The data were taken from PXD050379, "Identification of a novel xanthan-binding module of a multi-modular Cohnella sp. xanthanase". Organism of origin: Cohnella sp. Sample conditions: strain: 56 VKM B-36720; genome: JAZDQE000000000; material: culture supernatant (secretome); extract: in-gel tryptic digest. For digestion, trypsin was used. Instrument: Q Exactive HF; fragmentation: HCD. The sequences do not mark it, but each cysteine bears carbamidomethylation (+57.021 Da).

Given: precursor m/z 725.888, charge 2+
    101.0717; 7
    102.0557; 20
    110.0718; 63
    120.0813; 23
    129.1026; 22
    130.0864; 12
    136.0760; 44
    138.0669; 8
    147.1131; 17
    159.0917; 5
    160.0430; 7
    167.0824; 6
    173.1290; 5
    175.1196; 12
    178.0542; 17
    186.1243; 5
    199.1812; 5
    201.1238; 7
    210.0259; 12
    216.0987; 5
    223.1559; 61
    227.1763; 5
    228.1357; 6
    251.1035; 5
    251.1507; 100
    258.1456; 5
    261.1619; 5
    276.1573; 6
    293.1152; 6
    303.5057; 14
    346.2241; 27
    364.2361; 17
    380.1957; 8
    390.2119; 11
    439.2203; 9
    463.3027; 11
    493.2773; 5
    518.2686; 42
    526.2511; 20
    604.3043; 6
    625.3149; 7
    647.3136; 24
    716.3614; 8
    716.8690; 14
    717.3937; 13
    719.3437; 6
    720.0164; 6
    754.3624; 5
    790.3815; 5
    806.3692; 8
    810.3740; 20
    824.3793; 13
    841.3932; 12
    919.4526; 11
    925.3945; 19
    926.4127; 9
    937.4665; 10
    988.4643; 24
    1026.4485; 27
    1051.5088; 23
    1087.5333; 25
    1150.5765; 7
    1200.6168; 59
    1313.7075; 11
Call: HLLVFSEVSYEK
Assignment confidence: 0.99
Calculated mass: 1449.7504 Da | Observed mass: 1449.761 Da | Residues whose order the peaks leave open: none
Fragment matches: 102.0557: immonium E, 110.0718: immonium H, 120.0813: immonium F, 129.1026: y1-H2O+, 130.0864: y1-NH3+, 136.0760: immonium Y, 147.1131: y1+, 199.1812: internal LL-CO, 223.1559: a2+, 227.1763: internal LL, 251.1035: internal SY, 251.1507: b2+, 258.1456: y2-H2O+, 276.1573: y2+, 293.1152: internal YE, 346.2241: b3-H2O+, 364.2361: b3+, 439.2203: y3+, 463.3027: b4+, 526.2511: y4+, 625.3149: y5+, 754.3624: y6+, 841.3932: y7+, 988.4643: y8+, 1087.5333: y9+, 1200.6168: y10+, 1313.7075: y11+
Probably mixed in: ELHIEDSLNVTDYEGAGASR (3+, m/z 726.02): 175.1196: y1+, 380.1957: b3+, 390.2119: y4+, 493.2773: b4+, 518.2686: y6+, 647.3136: y7+, 810.3740: y8+, 824.3793: b7+, 937.4665: b8+, 1026.4485: y10+, 1051.5088: b9+, 1150.5765: b10+